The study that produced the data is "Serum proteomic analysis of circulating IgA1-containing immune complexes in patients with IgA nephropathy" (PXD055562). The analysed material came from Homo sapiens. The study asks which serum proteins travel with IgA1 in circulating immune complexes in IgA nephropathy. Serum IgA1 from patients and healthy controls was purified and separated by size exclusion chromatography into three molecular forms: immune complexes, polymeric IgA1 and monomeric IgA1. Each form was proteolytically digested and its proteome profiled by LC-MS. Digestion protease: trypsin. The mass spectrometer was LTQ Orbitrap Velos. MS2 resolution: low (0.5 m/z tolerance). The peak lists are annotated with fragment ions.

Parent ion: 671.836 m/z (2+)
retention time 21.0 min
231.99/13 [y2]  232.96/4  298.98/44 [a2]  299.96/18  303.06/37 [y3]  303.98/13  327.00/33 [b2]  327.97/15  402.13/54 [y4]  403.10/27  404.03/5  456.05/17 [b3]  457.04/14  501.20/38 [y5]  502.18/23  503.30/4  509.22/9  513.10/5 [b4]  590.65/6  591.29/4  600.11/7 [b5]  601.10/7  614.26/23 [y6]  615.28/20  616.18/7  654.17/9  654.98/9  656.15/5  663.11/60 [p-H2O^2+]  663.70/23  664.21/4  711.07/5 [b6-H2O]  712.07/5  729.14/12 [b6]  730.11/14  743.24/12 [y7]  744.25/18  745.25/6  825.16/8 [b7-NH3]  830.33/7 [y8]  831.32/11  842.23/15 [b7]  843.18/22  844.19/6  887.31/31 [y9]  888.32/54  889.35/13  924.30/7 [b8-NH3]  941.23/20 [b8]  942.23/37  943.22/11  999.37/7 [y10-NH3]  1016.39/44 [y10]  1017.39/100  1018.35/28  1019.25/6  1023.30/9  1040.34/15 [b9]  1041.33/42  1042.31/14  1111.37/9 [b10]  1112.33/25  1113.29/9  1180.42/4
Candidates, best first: {"YYEGSEIVVAGR": 0.99}
Share of listed intensity explained: 44%; Bond coverage: 9 of 11; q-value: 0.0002; Taxon: Homo sapiens; Specificity: one end was not made by the enzyme; Residues whose order the peaks leave open: G11-R12